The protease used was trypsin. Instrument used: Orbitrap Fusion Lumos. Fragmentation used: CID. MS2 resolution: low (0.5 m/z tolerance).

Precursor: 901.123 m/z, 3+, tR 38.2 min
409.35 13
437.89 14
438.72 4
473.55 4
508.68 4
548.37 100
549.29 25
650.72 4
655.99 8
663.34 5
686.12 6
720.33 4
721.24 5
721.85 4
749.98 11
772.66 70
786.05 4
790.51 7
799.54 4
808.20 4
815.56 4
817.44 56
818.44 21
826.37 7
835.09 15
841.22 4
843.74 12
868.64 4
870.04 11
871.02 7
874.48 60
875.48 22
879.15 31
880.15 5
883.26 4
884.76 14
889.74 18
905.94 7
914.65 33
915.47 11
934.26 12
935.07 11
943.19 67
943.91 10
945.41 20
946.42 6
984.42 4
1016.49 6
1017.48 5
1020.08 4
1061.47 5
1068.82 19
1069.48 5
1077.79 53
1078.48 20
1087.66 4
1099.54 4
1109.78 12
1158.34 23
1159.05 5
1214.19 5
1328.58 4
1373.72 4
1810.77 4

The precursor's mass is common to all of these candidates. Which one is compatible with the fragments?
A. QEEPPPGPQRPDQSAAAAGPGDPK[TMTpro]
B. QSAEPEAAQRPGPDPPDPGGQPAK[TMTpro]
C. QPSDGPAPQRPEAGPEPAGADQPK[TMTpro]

A
Number of matched b and y ions: 28 for A, 2 for B and 8 for C.

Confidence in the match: 0.99
Ion assignments:
ion	m/z
y2	548.37
b14++ or y21+++	772.66
b19++	943.19
y6	874.48
y5	817.44
b22++	1077.79
b18++	914.65
b17++	879.15
y2 iso1	549.29
y21++	1158.34
y6 iso1	875.48
y5 iso1	818.44
y7	945.41
b22-H2O++ or b22-NH3++	1068.82
y6++	437.89
y5++	409.35
b16++	843.74
y20++	1109.78
b19-H2O++ or b19-NH3++	934.26
b17-H2O++	870.04
b12-H2O++	655.99
y7 iso1	946.42
y8	1016.49
y3	663.34
y9	1087.66
b18-NH3	1810.77
b12	1328.58
y8++	508.68
b21++	1020.08
y12	1373.72
b10-NH3	1099.54